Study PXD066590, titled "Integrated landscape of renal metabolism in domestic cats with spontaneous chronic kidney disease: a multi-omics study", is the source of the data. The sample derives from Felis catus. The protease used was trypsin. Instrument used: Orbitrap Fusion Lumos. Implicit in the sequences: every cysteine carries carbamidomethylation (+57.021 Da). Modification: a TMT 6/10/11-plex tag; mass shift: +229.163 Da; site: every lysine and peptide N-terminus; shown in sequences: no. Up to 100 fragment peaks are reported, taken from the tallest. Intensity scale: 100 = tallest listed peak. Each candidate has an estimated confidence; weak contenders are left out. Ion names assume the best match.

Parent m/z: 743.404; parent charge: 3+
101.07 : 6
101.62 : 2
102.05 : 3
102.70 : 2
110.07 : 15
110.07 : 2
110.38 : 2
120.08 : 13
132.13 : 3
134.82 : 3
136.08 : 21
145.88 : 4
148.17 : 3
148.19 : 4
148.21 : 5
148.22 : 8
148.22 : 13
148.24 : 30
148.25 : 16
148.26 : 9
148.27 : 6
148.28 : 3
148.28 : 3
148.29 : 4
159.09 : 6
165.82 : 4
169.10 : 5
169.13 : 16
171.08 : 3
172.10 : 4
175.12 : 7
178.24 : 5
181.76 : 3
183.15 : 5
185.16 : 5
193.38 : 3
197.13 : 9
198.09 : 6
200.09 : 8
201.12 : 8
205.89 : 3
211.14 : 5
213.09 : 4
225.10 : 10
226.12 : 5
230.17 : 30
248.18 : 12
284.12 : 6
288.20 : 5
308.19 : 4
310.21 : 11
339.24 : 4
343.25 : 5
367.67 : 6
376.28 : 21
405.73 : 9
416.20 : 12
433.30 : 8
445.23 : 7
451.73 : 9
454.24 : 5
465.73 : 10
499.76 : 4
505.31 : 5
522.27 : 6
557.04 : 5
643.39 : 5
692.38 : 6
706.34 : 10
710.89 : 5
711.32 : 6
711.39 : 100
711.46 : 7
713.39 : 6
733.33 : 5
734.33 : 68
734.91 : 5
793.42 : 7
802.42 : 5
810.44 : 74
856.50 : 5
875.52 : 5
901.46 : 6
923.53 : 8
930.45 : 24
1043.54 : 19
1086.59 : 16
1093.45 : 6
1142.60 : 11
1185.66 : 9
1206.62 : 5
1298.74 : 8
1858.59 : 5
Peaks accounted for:
175.12 y1 +R
288.20 y2 +L
713.39 y6
810.44 y7 +P
405.73 y7^2
923.53 y8 +I
1086.59 y9 +Y
1185.66 y10 +V
1298.74 y11 +L
734.33 b4
930.45 b6 +PV
1043.54 b7 +L
1142.60 b8 +V
793.42 y7-NH3
706.34 a4
308.19 IPP internal
310.21 PVL internal
101.07 imm Q
102.05 imm E
136.08 imm Y
230.17 tag ion
Matches:
- ECSQPVLVYIPPQAELR [very strong]
Modifications: only the fixed ones
Explained intensity: 38%
Bond coverage: 9 of 16
Protein's organism: Felis catus
Residues whose order the peaks leave open: E1-Q4, P5-V6, P12-E15